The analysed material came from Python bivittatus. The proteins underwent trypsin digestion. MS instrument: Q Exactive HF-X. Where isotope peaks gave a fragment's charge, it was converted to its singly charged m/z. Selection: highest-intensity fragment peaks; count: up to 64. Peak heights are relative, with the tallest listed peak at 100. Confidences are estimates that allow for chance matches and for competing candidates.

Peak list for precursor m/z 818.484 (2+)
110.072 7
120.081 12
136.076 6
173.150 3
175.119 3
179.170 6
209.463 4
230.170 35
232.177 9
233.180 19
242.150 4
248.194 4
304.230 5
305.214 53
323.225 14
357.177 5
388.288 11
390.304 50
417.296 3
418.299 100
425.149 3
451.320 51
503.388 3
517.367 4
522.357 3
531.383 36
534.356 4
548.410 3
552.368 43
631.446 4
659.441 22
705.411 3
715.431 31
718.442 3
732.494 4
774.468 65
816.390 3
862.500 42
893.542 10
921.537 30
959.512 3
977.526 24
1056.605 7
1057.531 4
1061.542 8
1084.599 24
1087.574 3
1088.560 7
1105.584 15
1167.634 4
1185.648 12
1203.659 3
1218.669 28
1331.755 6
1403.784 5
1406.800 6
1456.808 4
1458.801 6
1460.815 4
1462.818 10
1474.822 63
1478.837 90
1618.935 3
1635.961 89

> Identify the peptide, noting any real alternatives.
(tmtpro)-ILQDFYTK(tmtpro)
How sure: 0.99
Lower-ranked matches: none

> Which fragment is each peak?
418.299 b1; 1635.961 precursor; 774.468 b4; 305.214 intact tag; 451.320 y1; 390.304 a1; 552.368 y2; 862.500 y4; 531.383 b2; 715.431 y3; 921.537 b5; 1218.669 y7; 977.526 y5; 1084.599 b6; 659.441 b3; 1105.584 y6; 120.081 F immonium; 1185.648 b7; 893.542 a5; 1056.605 a6; 1088.560 y6-NH3; 136.076 Y immonium; 357.177 internal LQD; 631.446 a3; 534.356 y2-H2O; 1167.634 b7-H2O; 242.150 internal LQ; 503.388 a2; 1087.574 y6-H2O; 959.512 y5-H2O

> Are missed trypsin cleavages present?
Count: 0.

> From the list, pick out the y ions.
y1, y2, y3, y4, y5, y6 and y7.